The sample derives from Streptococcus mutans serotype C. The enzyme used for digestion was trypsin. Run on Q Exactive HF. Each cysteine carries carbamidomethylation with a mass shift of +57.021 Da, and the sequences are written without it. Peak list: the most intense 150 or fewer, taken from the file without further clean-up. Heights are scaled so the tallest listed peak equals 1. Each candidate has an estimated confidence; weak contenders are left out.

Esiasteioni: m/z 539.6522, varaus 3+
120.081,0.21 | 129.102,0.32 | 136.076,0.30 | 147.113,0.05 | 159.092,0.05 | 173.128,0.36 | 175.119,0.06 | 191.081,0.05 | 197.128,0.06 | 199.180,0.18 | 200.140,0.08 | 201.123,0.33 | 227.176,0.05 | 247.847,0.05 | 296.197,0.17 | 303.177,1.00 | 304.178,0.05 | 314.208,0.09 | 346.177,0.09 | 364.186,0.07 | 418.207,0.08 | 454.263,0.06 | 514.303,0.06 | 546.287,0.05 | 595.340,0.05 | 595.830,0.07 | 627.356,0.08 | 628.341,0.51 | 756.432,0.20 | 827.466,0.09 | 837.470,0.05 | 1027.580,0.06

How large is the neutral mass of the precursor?
1615.935 Da, from (m/z − 1.00728) × 3.

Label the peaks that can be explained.
175.12: y1; 303.18: y2; 418.21: y3; 628.34: y5; 756.43: y6; 827.47: y7; 1027.58: y9; 514.30: y9^2; 595.83: y10^2; 201.12: b2; 314.21: b3; 296.20: b3-H2O; 173.13: a2; 199.18: internal LL-CO; 200.14: internal AK; 227.18: internal LL; 346.18: internal LYS-H2O; 364.19: internal LYS; 454.26: internal KPLN(+0.98); 136.08: imm(Y); 304.18: y2+i

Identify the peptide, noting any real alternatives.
{"LSLLYSLAKPLN(+0.98)QR": "98%"}

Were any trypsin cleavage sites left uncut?
The peptide contains none.